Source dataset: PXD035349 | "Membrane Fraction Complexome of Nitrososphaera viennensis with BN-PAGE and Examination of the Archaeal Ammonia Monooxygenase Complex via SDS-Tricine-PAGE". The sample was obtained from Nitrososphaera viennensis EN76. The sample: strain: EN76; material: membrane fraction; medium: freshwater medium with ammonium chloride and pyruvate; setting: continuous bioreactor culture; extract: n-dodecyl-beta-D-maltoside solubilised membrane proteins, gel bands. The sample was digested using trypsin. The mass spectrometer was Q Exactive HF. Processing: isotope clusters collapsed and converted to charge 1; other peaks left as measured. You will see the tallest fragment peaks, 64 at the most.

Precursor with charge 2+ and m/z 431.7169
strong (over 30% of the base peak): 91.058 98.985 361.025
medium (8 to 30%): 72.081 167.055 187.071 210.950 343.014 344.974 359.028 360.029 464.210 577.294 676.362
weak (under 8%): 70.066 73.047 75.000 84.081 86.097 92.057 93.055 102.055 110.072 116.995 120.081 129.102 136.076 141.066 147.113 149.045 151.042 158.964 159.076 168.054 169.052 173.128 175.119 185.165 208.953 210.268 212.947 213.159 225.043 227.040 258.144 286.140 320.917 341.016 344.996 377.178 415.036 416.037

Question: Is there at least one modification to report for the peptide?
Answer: The answer is no.

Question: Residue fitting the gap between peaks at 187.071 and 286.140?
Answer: A residue mass of 99.068, that of valine (V), matches the observed gap of 99.069.

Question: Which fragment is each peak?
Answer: y1 175.119, y3 377.178, y4 464.210, y5 577.294, y6 676.362, b2 187.071, b3 286.140, a2 159.076, a3 258.144, imm V 72.081, imm L/I 86.097, imm E 102.055

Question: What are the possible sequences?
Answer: GEVLSSDR (confidence 99%)